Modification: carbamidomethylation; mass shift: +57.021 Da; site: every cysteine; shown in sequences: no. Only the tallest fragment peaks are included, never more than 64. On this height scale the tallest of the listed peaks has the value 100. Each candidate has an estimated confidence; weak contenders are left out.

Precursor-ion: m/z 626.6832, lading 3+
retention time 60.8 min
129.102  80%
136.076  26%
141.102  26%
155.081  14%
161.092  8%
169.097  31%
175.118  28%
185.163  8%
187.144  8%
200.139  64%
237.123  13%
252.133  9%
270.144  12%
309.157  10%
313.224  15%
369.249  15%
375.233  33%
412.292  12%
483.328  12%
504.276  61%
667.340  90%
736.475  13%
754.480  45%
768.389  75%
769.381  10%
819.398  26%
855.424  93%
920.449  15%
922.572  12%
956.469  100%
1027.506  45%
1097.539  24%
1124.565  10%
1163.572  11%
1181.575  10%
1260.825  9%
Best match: AKIVATLGPATSTYETVR
Conf.: 99%
Mods: none
Molecular formula: C83H140N22O27
Error: +1.0 ppm
Intensity explained: 79%
Neutral mass: 1877.028 Da
Order taken from the database: A1-K2, T6-L7, T16-V17
Ions assigned: imm. Y 136.076; int(PA-CO) 141.102; int(GP) 155.081; int(PA) 169.097; y1 175.118; b2 200.139; int(PAT-H2O) 252.133; int(PAT) 270.144; b3 313.224; y3 375.233; b4 412.292; b5 483.328; y4 504.276; y5 667.340; b8-H2O 736.475; b8 754.480; y6 768.389; y7 855.424; b10 922.572; y8 956.469; y9 1027.506; y10 1124.565; y11-H2O 1163.572; y11 1181.575

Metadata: Taxonomy: Microbacterium sp. Experimental condition: strain: Viu2A. The sample was digested using trypsin. Mass spectrometer used: Q Exactive HF.